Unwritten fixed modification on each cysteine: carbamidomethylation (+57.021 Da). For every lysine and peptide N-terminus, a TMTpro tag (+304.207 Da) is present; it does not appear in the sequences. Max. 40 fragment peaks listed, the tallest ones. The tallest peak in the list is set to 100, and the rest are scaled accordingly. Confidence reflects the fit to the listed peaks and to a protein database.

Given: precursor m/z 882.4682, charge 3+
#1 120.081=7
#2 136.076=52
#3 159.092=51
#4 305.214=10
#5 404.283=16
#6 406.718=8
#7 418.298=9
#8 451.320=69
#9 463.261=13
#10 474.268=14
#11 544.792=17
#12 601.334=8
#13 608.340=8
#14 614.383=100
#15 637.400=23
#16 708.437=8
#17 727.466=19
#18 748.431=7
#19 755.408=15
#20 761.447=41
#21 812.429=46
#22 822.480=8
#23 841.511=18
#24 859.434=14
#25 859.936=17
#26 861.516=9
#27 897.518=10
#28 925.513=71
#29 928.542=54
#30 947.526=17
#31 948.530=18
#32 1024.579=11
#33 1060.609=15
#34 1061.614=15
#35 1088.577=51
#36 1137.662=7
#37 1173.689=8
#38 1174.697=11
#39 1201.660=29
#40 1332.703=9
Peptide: VM[+15.9949]GFGLYLMDGNVSNIYK
Reliability: 0.99
Alternatives: none close
Formula: C108[13C]14H191N23[15N]4O33S2; Mass error: -2.4 ppm; Intensity explained: 66%; Cleavages seen: 13 of 17; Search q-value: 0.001; Observed mass: 2644.383 Da; Order not fixed by the main ion series: M2-G3, D10-V13
Peaks accounted for: 451.32: y1 +K, 614.38: y2 +Y, 727.47: y3 +I, 841.51: y4 +N, 928.54: y5 +S, 404.28: b1 +V, 608.34: b3 +M[+15.9949]G, 755.41: b4 +F, 812.43: b5 +G, 925.51: b6 +L, 1088.58: b7 +Y, 1201.66: b8 +L, 1332.70: b9 +M, 748.43: b5-CH4SO, 861.52: b6-CH4SO, 1024.58: b7-CH4SO, 1137.66: b8-CH4SO, 897.52: a6, 120.08: Imm-F, 136.08: Imm-Y, 305.21: intact tag
Further peaks fit a co-eluting peptide: INTQWLLTSGTTEANAWK (3+), giving 637.40: y2, 708.44: y3, 761.45: b4, 822.48: y4, 947.53: b5, 1060.61: b6, 1173.69: b7

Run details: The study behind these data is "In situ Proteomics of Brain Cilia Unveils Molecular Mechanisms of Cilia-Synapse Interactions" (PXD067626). The biological source of the sample is Mus musculus. Experimental condition: extract: streptavidin-enriched biotinylated proteins; fraction: fraction 11. Digest: trypsin. MS/MS fragmentation: HCD.